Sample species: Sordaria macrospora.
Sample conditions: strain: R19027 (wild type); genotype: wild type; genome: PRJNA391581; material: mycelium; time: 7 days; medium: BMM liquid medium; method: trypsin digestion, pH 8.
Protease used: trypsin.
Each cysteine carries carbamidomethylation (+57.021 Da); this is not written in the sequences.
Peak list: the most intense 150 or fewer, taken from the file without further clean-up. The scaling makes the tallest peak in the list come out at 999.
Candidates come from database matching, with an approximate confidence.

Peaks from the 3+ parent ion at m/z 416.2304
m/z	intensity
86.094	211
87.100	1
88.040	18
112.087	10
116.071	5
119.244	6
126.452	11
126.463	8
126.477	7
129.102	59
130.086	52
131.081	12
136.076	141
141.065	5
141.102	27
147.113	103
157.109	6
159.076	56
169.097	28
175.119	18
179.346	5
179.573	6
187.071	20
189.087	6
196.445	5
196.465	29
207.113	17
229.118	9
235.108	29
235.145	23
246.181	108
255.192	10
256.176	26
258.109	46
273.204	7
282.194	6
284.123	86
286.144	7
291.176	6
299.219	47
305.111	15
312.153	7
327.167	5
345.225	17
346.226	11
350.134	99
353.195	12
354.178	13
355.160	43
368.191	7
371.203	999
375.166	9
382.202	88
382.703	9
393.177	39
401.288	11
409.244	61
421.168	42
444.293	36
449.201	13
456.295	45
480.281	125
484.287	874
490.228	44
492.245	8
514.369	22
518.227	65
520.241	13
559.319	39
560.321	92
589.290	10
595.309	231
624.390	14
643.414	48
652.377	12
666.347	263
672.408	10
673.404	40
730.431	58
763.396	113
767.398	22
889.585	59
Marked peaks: Imm-L/I at 86.09; Imm-D at 88.04; Imm-R-NH3 at 112.09; y1-H2O at 129.10; y1-NH3 at 130.09; Imm-Y at 136.08; int(PA-CO) at 141.10; y1 at 147.11; int(AD-CO) at 159.08; int(PA) at 169.10; int(AD) at 187.07; int(AY-CO) at 207.11; int(DL) at 229.12; int(AY) at 235.11; y2 at 246.18; b2 at 256.18; int(ADA) at 258.11; int(PAD) at 284.12; b5++ at 291.18; int(DAY) at 350.13; b3-H2O at 353.20; b3-NH3 at 354.18; int(PADA) at 355.16; b3 at 371.20; y7++ at 382.20; y7++ 13C at 382.70; y3 at 409.24; int(DAYV) at 449.20; a4 at 456.30; y4 at 480.28; b4 at 484.29; int(PADAY) at 518.23; y5 at 595.31; b6 at 652.38; y6 at 666.35; y7 at 763.40; b7 at 767.40
Possible sequences: {"RVDLPADAYVK": "confident, 99%"}
Calculated mass: 1245.6717 Da
Mass error: -1.9 ppm
Explained intensity: 82%
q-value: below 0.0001
Protein match: Piwi domain-containing protein (SMACR_08605, A0A8S8ZP79)
Organism: Sordaria macrospora
Precursor neutral mass: 1245.669 Da
Order not shown by the fragments: R1-V2